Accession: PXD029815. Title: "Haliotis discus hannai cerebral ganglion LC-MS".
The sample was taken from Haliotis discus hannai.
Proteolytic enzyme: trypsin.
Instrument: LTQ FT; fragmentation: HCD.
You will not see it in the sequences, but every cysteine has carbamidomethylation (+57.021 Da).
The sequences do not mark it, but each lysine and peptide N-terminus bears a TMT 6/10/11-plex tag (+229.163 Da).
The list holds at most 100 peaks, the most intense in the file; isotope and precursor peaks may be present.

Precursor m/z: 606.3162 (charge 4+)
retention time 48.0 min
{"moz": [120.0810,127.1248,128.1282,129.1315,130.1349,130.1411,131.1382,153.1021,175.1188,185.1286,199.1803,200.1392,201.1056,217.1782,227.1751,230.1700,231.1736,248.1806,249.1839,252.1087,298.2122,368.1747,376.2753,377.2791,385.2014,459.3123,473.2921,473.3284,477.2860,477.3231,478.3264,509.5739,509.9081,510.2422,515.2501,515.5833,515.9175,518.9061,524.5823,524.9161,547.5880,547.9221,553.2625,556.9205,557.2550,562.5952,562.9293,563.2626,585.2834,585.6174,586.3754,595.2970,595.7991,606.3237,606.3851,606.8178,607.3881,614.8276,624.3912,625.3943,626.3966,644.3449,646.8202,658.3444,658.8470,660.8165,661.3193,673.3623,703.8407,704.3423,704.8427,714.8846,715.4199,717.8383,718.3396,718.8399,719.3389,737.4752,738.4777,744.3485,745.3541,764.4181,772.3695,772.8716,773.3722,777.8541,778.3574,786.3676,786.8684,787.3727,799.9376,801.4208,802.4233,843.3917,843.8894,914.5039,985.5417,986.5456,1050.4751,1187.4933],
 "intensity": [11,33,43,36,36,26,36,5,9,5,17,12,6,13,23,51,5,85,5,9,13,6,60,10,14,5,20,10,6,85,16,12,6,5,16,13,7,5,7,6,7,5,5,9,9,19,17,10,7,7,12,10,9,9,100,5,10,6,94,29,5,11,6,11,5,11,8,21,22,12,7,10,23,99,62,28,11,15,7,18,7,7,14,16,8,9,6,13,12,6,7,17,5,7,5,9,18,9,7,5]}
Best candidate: PMRPFDSEMNHNIFTK
Confidence in the match: 99%
PTMs: only the fixed ones | Calculated mass: 2421.2339 Da | Mass error: +0.7 ppm | Intensity explained: 62% | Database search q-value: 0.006 | From protein: Hemocyanin type 2 (A0A7R6MNQ8) | Neutral mass: 2421.236 Da | Order not shown by the fragments: P1-E8
What each peak is:
* 120.0810 = immonium F
* 127.1248 = reporter ion
* 128.1282 = reporter ion
* 129.1315 = reporter ion
* 130.1349 = reporter ion
* 130.1411 = reporter ion
* 131.1382 = reporter ion
* 230.1700 = tag ion
* 231.1736 = tag ion M+1
* 376.2753 = y1
* 377.2791 = y1 M+1
* 385.2014 = internal MRP
* 459.3123 = y2-H2O
* 477.3231 = y2
* 478.3264 = y2 M+1
* 524.5823 = b11+++
* 524.9161 = b11+++ M+1
* 562.5952 = b12+++
* 562.9293 = b12+++ M+1
* 563.2626 = b12+++ M+2
* 595.2970 = b8++
* 595.7991 = b8++ M+1
* 606.3851 = y3-H2O
* 607.3881 = y3-H2O M+1
* 624.3912 = y3
* 625.3943 = y3 M+1
* 626.3966 = y3 M+2
* 660.8165 = b9++
* 661.3193 = b9++ M+1
* 717.8383 = b10++
* 718.3396 = b10++ M+1
* 718.8399 = b10++ M+2
* 719.3389 = b10++ M+3
* 737.4752 = y4
* 738.4777 = y4 M+1
* 777.8541 = b11-NH3++
* 778.3574 = b11-NH3++ M+1
* 786.3676 = b11++
* 786.8684 = b11++ M+1
* 787.3727 = b11++ M+2
* 843.3917 = b12++
* 843.8894 = b12++ M+1